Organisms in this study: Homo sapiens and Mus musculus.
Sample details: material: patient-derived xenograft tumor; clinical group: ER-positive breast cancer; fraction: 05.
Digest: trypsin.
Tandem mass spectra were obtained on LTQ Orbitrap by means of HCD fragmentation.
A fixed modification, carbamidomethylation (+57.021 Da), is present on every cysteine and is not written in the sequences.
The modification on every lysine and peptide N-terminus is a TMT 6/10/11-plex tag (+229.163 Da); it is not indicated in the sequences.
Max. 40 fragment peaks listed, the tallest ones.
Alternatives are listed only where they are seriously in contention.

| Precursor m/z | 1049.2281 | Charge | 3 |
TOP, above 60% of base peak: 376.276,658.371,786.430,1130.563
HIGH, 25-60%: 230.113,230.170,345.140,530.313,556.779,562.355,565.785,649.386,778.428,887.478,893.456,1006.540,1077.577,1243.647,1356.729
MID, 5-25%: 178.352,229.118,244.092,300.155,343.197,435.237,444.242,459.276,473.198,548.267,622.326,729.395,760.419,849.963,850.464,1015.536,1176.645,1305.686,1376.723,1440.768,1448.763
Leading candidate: TQAQQTQDLLTQLAAEVAIDESWK
ID confidence: 99%
Runners-up: none found
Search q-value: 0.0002
Precursor neutral mass: 3144.662 Da
Order not shown by the fragments: T1-Q2, T11-A14
Marked peaks: DL internal at 229.12; QT internal at 230.11; tag ion at 230.17; QD internal at 244.09; AEV internal at 300.16; LTQ internal at 343.20; TQD internal at 345.14; y1 at 376.28; b2 at 459.28; QTQD internal at 473.20; b3 at 530.31; y2 at 562.36; y3 at 649.39; b4 at 658.37; y4-H2O at 760.42; y4 at 778.43; b5 at 786.43; b6 at 887.48; y5 at 893.46; y6 at 1006.54; b7 at 1015.54; y7 at 1077.58; b8 at 1130.56; y8 at 1176.65; b9 at 1243.65; y9 at 1305.69; b10 at 1356.73; y10 at 1376.72